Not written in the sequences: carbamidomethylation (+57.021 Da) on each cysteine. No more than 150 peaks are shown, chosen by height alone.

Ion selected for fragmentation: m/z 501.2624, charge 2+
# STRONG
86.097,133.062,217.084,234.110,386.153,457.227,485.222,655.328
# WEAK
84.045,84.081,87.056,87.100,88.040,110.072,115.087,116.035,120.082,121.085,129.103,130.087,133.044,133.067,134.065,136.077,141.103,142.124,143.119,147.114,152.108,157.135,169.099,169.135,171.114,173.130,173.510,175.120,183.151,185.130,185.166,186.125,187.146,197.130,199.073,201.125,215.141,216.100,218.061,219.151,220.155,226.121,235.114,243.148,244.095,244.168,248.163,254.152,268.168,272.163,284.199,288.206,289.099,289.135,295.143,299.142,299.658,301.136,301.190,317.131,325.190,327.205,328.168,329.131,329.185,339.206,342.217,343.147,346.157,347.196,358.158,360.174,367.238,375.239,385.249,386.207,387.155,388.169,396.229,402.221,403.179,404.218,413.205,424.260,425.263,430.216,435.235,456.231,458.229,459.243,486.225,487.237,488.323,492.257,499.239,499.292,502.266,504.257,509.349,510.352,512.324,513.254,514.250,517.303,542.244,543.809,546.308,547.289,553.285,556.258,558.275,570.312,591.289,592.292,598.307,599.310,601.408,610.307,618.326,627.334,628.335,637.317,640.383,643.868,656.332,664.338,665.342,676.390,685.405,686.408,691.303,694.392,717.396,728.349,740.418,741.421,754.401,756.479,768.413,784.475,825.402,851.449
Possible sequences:
- PACGVIGLTN [firm, 99%]
Precursor mass error: +9.1 ppm; Bond coverage: 8 of 9; Protein match: Superoxide dismutase [Cu-Zn] (SOD1, P00445); Location: 145-154; Species: Saccharomyces cerevisiae
What each peak is:
133.06  y(1)
86.10  Imm-L/I
234.11  y(2)
485.22  b(5)
655.33  b(7)
457.23  a(5)
386.15  b(4)
217.08  y(2)-NH3
329.13  b(3)
317.13  internal-CGV
87.06  Imm-N
386.21  y(4)-H2O
598.31  b(6)
216.10  y(2)-H2O
169.10  b(2)
141.10  a(2)
627.33  a(7)
272.16  internal-GLT
740.42  a(8)
215.14  internal-LT
171.11  internal-IG
143.12  internal-IG-CO
768.41  b(8)
329.19  y(3)-H2O
570.31  a(6)
430.22  internal-CGVI
656.33  b(7) isotope
486.23  b(5) isotope
301.14  a(3)
187.15  internal-LT-CO
499.29  y(5)-H2O
133.04  Imm-C(cam)
254.15  internal-GLT-H2O
87.10  Imm-L/I isotope
218.06  internal-CG
385.25  internal-IGLT
637.32  b(7)-H2O
388.17  internal-ACGV
492.26  parent-H2O++
517.30  y(5)
358.16  a(4)
458.23  a(5) isotope
387.16  b(4) isotope
741.42  a(8) isotope
327.21  internal-GVIG
116.04  y(1)-NH3
235.11  y(2) isotope
134.07  y(1) isotope
197.13  internal-LT-H2O
599.31  b(6) isotope
289.10  internal-ACG
404.22  y(4)
851.45  b(9)-H2O
347.20  y(3)
284.20  internal-IGL
628.34  a(7) isotope

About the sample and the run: Sample source (organism): Saccharomyces cerevisiae. Protein cleavage by trypsin. Fragmentation used: HCD.